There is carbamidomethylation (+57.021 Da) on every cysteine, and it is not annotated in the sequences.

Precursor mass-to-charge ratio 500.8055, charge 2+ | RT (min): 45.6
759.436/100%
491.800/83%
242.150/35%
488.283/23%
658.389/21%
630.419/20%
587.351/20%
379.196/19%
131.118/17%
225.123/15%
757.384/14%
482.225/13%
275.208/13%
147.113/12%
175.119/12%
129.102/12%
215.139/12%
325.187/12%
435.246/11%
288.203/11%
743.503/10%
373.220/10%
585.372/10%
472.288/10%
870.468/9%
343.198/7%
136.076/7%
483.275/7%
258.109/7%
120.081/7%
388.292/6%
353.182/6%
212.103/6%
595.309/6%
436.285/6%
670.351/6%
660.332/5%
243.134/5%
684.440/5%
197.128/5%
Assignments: 147.113 is y1, 275.208 is y2, 388.292 is y3, 630.419 is y5, 743.503 is y6, 436.285 is y8(2+), 258.109 is b3, 129.102 is y1-H2O, 353.182 is b4-H2O, 482.225 is b5-H2O, 595.309 is b6-H2O, 491.800 is parent-H2O(2+), 242.150 is internal GAL
Leading candidate: Q(deam)GALELIKK
Posterior probability: 98%
Modified residues: deamidation on Q1
Formula: C45H81N11O14
Monoisotopic mass: 999.5964 Da
Error: +0.0 ppm
Protein: Complement C3 (C3, P01024)
Location: 1043-1051
Organism: Homo sapiens
Neutral mass: 999.596 Da
Stretches of unproven order: G2-A3, E5-L6

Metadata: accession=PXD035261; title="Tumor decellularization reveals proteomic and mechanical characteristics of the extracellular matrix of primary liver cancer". Sample: Homo sapiens. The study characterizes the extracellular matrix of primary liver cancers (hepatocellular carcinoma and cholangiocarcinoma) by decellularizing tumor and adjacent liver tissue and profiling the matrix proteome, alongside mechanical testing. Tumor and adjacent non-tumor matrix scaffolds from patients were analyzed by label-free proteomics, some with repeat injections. The digestion used trypsin. These are HCD spectra acquired on Orbitrap Fusion Lumos.